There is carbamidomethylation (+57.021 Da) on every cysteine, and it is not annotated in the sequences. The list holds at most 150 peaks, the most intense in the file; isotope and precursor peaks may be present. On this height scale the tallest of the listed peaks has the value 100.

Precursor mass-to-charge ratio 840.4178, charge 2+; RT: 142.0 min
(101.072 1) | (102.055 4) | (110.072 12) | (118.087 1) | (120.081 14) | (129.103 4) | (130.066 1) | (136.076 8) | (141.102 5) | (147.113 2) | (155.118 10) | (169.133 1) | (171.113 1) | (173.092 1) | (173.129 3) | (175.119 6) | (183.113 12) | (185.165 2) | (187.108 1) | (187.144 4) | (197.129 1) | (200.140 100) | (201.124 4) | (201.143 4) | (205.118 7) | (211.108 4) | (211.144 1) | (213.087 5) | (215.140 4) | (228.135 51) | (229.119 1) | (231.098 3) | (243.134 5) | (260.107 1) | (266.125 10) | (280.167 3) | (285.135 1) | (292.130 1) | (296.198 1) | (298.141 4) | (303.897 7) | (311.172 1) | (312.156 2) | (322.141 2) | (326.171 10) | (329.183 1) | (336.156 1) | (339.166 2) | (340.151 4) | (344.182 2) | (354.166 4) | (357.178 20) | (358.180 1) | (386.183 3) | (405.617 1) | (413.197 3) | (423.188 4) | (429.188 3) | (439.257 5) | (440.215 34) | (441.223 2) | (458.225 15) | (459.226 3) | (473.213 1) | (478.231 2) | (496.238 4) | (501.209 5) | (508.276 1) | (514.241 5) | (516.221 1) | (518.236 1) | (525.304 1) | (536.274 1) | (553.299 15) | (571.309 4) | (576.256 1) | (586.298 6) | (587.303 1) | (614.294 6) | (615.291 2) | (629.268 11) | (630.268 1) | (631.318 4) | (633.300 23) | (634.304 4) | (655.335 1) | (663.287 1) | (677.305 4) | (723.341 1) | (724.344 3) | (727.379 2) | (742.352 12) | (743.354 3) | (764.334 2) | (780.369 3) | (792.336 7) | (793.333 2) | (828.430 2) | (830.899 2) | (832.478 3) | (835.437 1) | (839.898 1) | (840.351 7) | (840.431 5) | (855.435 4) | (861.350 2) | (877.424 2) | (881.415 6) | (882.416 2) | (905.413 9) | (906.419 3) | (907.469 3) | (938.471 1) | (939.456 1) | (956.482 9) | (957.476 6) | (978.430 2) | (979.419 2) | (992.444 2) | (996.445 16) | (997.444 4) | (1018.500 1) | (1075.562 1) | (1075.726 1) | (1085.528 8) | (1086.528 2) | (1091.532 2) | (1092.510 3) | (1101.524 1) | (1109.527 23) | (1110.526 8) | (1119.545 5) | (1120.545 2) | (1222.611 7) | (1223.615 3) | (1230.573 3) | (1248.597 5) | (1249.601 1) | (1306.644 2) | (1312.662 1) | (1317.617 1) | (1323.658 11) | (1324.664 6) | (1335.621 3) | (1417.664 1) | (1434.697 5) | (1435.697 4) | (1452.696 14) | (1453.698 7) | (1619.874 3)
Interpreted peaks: y1 +V = 118.087 | y2 +S = 205.118 | y4 +QY = 496.238 | y5 +H = 633.300 | y6 +F = 780.369 | y7 +T = 881.415 | y8 +N[Deamidated] = 996.445 | y9 +I = 1109.527 | y10 +I = 1222.611 | y11 +T = 1323.658 | y12 +E = 1452.696 | b2 +NI = 228.135 | b3 +E = 357.178 | b4 +T = 458.225 | b5 +I = 571.309 | b11 = 1312.662 | y2-H2O = 187.108 | y4-H2O = 478.231 | y8-H2O = 978.430 | y8-NH3 = 979.419 | y9-NH3 = 1092.510 | y11-NH3 = 1306.644 | y12-H2O = 1434.697 | b2-NH3 = 211.108 | b3-H2O = 339.166 | b3-NH3 = 340.151 | b4-H2O = 440.215 | b5-H2O = 553.299 | a2 = 200.140 | a3 = 329.183 | internal TI-CO = 187.144 | internal TI-H2O = 197.129 | internal IN[Deamidated]-CO = 201.124 | internal ET-H2O = 213.087 | internal TI = 215.140 | internal IN[Deamidated] = 229.119 | internal ET = 231.098 | internal IE = 243.134 | internal HQ = 266.125 | internal FH = 285.135 | internal QY = 292.130 | internal IET-H2O = 326.171 | internal IET = 344.182 | internal TFH = 386.183 | internal FHQ = 413.197 | internal HQY = 429.188 | internal N[Deamidated]TFH = 501.209 | internal TFHQ = 514.241 | internal HQYS = 516.221 | internal FHQY = 576.256 | imm. Q = 101.072 | imm. E = 102.055 | imm. H = 110.072 | imm. F = 120.081 | imm. Y = 136.076 | a2 isotope = 201.143 | b3 isotope = 358.180 | b4 isotope = 459.226 | y5 isotope = 634.304 | y7 isotope = 882.416 | y8 isotope = 997.444 | y9 isotope = 1110.526 | y10 isotope = 1223.615 | y11 isotope = 1324.664 | y12-H2O isotope = 1435.697 | y12 isotope = 1453.698
Suggested sequence: NIETIIN[Deamidated]TFHQYSV [firm]
PTMs: deamidation on N7 | Calculated monoisotopic mass: 1678.8203 Da | Precursor error: +0.5 ppm | Explained intensity: 67% | Protein match: Protein S100-A9 (S100A9, P06702) | Position in protein: 11-24 | Taxon: Homo sapiens

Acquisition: Species sampled: Homo sapiens. Fragmentation used: HCD.